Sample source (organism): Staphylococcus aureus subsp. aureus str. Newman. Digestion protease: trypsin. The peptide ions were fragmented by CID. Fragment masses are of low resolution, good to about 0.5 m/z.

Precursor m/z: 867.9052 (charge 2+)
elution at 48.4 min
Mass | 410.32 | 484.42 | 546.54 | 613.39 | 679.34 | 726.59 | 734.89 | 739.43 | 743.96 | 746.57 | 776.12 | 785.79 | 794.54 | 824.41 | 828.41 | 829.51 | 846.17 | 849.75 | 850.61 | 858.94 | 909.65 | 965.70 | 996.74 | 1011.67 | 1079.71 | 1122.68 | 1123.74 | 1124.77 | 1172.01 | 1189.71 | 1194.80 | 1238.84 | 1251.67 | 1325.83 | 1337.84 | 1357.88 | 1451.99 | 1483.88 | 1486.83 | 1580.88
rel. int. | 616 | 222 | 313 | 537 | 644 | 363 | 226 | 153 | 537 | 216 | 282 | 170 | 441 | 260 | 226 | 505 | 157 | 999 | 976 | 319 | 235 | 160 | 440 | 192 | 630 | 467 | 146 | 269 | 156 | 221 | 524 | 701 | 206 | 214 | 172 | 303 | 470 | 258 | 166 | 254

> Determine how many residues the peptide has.
The peptide is 14 residues long.

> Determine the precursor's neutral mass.
That works out to 1733.796 Da: (m/z − 1.00728) × 2.

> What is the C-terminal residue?
That is lysine (K).

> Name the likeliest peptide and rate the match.
1. FTEYDNK(+8)TDESIEK(+8) - 99%

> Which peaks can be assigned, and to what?
484.42 (y_4), 613.39 (y_5), 679.34 (y_11²⁺), 726.59 (b_12²⁺), 743.96 (y_12²⁺), 785.79 (y_13-H2O²⁺), 794.54 (y_13²⁺), 829.51 (y_7), 858.94 (parent-H2O²⁺), 965.70 (y_8), 1079.71 (y_9), 1122.68 (b_9), 1123.74 (b_9 isotope), 1194.80 (y_10), 1251.67 (b_10), 1357.88 (y_11), 1451.99 (b_12), 1486.83 (y_12), 1580.88 (b_13)

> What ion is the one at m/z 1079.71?
m/z 1079.71 is labelled y_9, which refers to the last 9 residues (NKTDESIEK), charge 1+.

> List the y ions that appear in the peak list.
y4, y5, y7, y8, y9, y10, y11, y12 and y13.

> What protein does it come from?
Uncharacterized protein (NWMN_1645, A0A0H3K8U0), residues 93 to 106.